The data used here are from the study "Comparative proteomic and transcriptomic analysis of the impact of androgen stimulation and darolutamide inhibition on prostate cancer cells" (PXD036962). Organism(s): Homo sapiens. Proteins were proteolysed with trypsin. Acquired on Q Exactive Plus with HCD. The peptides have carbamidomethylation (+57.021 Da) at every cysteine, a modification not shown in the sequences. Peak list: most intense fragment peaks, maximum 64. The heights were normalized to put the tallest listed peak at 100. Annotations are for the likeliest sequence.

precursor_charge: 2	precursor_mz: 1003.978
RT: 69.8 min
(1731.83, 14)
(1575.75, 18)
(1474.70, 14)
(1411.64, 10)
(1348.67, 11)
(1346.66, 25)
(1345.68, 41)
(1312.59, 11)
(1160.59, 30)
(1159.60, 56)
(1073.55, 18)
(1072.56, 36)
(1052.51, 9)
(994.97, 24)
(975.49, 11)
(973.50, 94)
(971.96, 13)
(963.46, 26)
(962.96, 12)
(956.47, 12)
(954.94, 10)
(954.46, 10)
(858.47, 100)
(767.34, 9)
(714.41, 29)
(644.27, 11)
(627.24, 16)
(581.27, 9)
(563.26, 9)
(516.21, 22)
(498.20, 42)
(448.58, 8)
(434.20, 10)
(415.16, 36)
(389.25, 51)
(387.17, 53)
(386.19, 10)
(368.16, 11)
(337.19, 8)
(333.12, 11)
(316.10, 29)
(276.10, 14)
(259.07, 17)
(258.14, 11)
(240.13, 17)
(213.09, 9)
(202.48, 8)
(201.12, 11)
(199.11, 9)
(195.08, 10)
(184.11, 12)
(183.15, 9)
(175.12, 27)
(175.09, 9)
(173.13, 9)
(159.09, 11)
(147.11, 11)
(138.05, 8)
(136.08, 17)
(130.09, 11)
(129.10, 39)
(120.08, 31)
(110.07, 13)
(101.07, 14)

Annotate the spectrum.
a1 101.07
immonium W 159.09
internal VT-28 173.13
y1 175.12
internal VT 201.12
internal GVT-18 240.13
internal GVT 258.14
b2-17 259.07
b2 276.10
b3-17 316.10
b3 333.12
y3 389.25
b4-17 415.16
b5-17 516.21
b6-18 644.27
y6 714.41
y8 858.47
y9-17 956.47
y9 973.50
p-18(2+) 994.97
y10 1072.56
y11 1159.60
y12 1345.68
y13 1474.70
y14 1575.75

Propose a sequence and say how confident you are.
QM[+15.9949]GVTEWSVN[+0.9840]GSPIDTLR
Confidence: 0.99

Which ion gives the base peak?
m/z 858.47 represents y8, namely the last 8 residues (GSPIDTLR), charge 1+.

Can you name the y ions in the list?
y1, y3, y6, y8, y9, y10, y11, y12, y13 and y14.